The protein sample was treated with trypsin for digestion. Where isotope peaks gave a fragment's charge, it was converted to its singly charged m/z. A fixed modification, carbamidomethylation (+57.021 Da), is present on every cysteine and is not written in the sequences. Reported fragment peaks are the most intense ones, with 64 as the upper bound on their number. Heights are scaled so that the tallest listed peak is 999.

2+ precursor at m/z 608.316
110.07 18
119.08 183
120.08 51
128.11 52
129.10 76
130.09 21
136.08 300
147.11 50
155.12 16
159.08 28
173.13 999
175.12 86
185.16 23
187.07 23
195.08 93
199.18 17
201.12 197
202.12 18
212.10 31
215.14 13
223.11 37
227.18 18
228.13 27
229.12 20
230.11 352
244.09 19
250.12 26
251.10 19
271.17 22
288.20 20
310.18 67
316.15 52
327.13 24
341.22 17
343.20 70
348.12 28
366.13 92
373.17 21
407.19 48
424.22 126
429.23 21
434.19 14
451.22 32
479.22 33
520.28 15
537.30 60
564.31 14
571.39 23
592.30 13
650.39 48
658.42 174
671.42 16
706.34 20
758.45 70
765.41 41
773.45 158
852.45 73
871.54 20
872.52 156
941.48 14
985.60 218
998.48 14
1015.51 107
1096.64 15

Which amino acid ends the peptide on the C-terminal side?
It is lysine (K).

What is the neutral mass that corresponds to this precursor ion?
First m/z − 1.00728, then × 2: 1214.617 Da.

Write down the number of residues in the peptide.
The peptide has 10 residues.

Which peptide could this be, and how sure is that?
{"TVYSDLLNYK": "99%"}

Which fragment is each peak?
129.10 = y1-H2O | 130.09 = y1-NH3 | 136.08 = imm Y | 147.11 = y1 | 173.13 = a2 | 199.18 = int. LL-CO | 201.12 = b2 | 223.11 = int. YS-CO | 227.18 = int. LL | 228.13 = int. LN | 229.12 = int. DL | 251.10 = int. YS | 310.18 = y2 | 316.15 = int. SDL | 341.22 = int. LLN | 348.12 = int. YSD-H2O | 366.13 = int. YSD | 407.19 = y3-NH3 | 424.22 = y3 | 429.23 = int. SDLL | 451.22 = b4 | 479.22 = int. YSDL | 520.28 = y4-NH3 | 537.30 = y4 | 650.39 = y5 | 765.41 = y6 | 852.45 = y7 | 998.48 = y8-NH3 | 1015.51 = y8

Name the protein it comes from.
Cathepsin B-like (LOC118264335, A0A9R0CXK9, Spodoptera frugiperda), residues 260 to 269 (not unique: other genes encoding it, 3).

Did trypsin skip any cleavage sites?
No missed sites.

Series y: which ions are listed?
y1, y2, y3, y4, y5, y6, y7 and y8.

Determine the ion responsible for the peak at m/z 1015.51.
The peak at m/z 1015.51 is assigned to y8, which represents the last 8 residues (YSDLLNYK), charge 1+.